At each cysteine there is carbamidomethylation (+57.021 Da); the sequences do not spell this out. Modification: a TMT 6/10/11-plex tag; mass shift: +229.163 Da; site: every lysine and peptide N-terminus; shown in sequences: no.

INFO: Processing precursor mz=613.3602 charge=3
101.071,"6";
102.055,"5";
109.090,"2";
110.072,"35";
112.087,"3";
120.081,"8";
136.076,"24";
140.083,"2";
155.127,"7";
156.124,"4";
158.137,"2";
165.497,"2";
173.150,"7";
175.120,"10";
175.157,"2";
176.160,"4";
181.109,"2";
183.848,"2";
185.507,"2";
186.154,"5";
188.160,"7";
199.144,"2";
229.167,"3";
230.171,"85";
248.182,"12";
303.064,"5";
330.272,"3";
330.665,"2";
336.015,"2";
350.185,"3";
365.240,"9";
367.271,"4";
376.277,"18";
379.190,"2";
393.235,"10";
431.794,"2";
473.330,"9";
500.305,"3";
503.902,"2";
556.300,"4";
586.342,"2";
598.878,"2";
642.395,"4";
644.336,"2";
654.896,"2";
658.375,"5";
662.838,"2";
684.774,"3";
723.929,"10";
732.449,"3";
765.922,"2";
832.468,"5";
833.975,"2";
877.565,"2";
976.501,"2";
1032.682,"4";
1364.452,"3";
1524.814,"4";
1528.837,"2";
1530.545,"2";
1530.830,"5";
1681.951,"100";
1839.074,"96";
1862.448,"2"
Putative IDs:
1) YYSYGLEKK 90%
Molecular formula: C79[13C]12H139N14[15N]3O22 | Monoisotopic mass: 1837.0594 Da | Mass error: -0.4 ppm | Protein: La-related protein 1 (LARP1, Q6PKG0) | Observed mass: 1837.059 Da
Fragment assignments:
intact tag: 230.171
imm Y: 136.076
y1: 376.277
b1: 393.235
a1: 365.240
imm E: 102.055
y2 2+: 367.271
y5: 1032.682
b2: 556.300
b6: 976.501
y3 2+: 431.794

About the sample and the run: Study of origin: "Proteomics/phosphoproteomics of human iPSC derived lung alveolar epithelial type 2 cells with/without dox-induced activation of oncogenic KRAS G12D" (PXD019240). The sample was sourced from Homo sapiens. Experimental condition: strain: iPSC line with NKX2-1 GFP and SFTPC tdTomato reporters; material: iPSC-derived alveolar epithelial type 2 cells; genotype: doxycycline-inducible KRAS G12D in AAVS1; extract: whole proteome; tmt mix: doxycycline vs vehicle. Enzymatic digestion was performed using trypsin. MS used: Q Exactive HF-X. Peaks come from MaxQuant's processed lists, in which most multiply charged fragments are given as 1+.